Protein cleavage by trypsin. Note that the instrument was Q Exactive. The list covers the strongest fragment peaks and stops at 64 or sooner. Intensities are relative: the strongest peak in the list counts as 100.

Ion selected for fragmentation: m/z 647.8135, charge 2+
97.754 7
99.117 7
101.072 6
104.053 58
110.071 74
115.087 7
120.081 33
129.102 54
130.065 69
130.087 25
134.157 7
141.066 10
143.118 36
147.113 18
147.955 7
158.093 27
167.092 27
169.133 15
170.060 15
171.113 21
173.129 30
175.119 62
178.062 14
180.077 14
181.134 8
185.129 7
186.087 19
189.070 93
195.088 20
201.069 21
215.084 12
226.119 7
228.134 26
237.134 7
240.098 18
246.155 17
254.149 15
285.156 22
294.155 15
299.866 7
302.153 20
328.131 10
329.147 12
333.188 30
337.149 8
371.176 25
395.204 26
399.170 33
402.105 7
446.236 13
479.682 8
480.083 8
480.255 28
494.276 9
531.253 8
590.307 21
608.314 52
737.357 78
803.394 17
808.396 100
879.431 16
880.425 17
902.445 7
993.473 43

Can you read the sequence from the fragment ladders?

The precursor ion (m/z 647.8135, charge 2+) has a neutral mass of 1293.612 Da.

Start at 19.018 (water plus a proton) and follow the y series from the C-terminus:
y1 175.119: +156.101 = R
y2 246.155: +71.036 = A
y3 333.188: +87.033 = S
y4 480.255: +147.067 = F
y5 608.314: +128.059 = Q
y6 737.357: +129.043 = E
y7 808.396: +71.039 = A
y8 879.431: +71.035 = A
y9 993.473: +114.042 = N
What remains between the final y ion and the whole peptide (MH+)? 301.15 = residues not identified by this step

b-ion series, N-terminus onward, starting at 1.007 (a proton):
b2 189.070: +188.063 = a mass that would fit G + M, or S + T
b3 302.153: +113.083 = L/I

From these steps alone: [gap 188.063]LNAAEQFSAR. L stands for leucine or isoleucine, which have the same mass.

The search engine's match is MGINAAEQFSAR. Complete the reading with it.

Gap 188.063 -> MG (188.062)
The whole peptide comes to 1293.614 Da, against 1293.612 measured.

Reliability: 99%
Peak annotations: 808.396 [y7]; 189.070 [b2]; 737.357 [y6]; 175.119 [y1]; 104.053 [M immonium]; 608.314 [y5]; 993.473 [y9]; 143.118 [internal GI-CO]; 120.081 [F immonium]; 399.170 [b4-NH3]; 333.188 [y3]; 480.255 [y4]; 158.093 [y1-NH3]; 228.134 [internal IN]; 285.156 [internal GIN]; 590.307 [y5-H2O]; 171.113 [internal GI]; 302.153 [b3]; 186.087 [internal NA]; 246.155 [y2]; 879.431 [y8]; 329.147 [internal AEQ]; 101.072 [Q immonium]